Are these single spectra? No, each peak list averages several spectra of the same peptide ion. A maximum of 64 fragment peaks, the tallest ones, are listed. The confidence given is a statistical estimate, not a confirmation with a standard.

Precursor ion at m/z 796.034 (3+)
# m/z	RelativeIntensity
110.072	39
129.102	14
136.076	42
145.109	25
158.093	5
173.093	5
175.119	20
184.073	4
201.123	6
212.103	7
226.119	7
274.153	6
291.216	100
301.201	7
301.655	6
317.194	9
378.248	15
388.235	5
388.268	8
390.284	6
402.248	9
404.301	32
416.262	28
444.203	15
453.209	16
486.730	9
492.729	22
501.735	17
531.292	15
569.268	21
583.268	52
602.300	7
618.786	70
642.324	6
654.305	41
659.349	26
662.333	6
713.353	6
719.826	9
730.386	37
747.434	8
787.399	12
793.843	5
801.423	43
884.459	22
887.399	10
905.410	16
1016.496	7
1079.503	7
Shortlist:
1) [+144.1021]-ADRDESSPYAAMM[+15.9949]AAQDVAAR	70%
2) [+144.1021]-ADRDESSPYAAM[+15.9949]MAAQDVAAR	25%
Too few site-determining ions to place the modification firmly.
Assignments, assuming the first: 136.076 immonium Y, 145.109 intact tag, 158.093 y1-NH3, 175.119 y1, 301.655 b4 2+, 317.194 y3, 416.262 y4, 444.203 b7-H2O 2+, 453.209 b7 2+, 492.729 b8-H2O 2+, 501.735 b8 2+, 531.292 y5, 583.268 b9 2+, 602.300 b4, 618.786 b10 2+, 642.324 y6-NH3, 654.305 b11 2+, 659.349 y6, 719.826 b12 2+, 730.386 y7, 801.423 y8, 884.459 y9-CH4SO, 887.399 b7-H2O, 905.410 b7, 1079.503 y10

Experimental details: The origin of the sample is Plasmodium falciparum. Frag. method: HCD.